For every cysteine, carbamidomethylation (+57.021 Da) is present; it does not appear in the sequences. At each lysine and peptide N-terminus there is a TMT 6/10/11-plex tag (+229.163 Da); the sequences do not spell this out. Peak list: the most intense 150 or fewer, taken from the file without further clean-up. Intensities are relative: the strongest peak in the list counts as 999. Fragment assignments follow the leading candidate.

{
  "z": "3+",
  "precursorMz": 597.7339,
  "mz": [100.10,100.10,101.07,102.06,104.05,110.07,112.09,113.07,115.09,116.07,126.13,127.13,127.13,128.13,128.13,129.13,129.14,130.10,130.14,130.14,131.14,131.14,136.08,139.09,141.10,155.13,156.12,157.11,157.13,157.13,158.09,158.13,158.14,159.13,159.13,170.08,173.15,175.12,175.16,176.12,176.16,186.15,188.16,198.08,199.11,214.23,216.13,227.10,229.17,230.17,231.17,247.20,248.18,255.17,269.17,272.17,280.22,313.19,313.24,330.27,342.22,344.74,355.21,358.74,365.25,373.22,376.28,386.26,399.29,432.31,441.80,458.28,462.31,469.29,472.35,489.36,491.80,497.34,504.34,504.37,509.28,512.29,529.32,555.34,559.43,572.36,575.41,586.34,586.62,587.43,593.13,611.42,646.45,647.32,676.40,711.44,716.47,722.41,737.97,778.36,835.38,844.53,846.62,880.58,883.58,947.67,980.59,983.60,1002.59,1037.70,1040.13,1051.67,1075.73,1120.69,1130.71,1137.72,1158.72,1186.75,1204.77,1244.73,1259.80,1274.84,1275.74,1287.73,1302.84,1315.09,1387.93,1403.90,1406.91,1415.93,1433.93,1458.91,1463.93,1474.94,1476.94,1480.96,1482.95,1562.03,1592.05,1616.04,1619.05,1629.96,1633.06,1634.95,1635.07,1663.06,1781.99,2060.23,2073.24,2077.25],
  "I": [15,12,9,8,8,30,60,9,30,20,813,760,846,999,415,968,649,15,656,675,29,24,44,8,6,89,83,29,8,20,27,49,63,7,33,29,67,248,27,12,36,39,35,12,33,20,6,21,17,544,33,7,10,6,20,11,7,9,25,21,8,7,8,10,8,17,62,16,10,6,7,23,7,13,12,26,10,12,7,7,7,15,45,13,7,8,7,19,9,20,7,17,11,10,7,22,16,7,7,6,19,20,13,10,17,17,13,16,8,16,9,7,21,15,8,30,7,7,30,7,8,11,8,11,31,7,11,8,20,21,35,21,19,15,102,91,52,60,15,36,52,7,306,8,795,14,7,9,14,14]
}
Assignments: y1 +K (376.28) | y2 +L (489.36) | y3 +K (846.62) | y4 +T (947.67) | y5 +Q (1075.73) | y6 +E (1204.77) | b1 +K (587.43) | b2 +E (716.47) | b2²⁺ (358.74) | b3 +Q (844.53) | b5 +TK (1302.84) | b6 +L (1415.93) | y6-H2O (1186.75) | a1 (559.43) | a5 (1274.84) | a6 (1387.93) | imm(Q) (101.07) | imm(E) (102.06) | tag ion (230.17) | reporter ion (126.13) | reporter ion (127.13) | reporter ion (127.13) | reporter ion (128.13) | reporter ion (128.13) | reporter ion (129.13) | reporter ion (129.14) | reporter ion (130.14) | reporter ion (130.14) | reporter ion (131.14) | reporter ion (131.14) | tag ion iso1 (231.17)
Sequence: KEQTKLK - 90%
Modified residues: only the fixed ones
Molecular formula: C70[13C]16H151N15[15N]4O20
Calculated monoisotopic mass: 1790.1801 Da
Error: -0.1 ppm
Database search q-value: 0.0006

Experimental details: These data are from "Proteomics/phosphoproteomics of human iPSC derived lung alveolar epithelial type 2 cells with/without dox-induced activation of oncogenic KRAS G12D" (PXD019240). The sample originates from Homo sapiens. Recorded for this sample: strain: iPSC line with NKX2-1 GFP and SFTPC tdTomato reporters; material: iPSC-derived alveolar epithelial type 2 cells; genotype: doxycycline-inducible KRAS G12D in AAVS1; extract: whole proteome; tmt mix: doxycycline vs vehicle. Digestion of the proteins employed trypsin. Note that the instrument was Q Exactive HF-X. Fragment peaks have been charge-reduced to 1+ wherever their charge could be determined.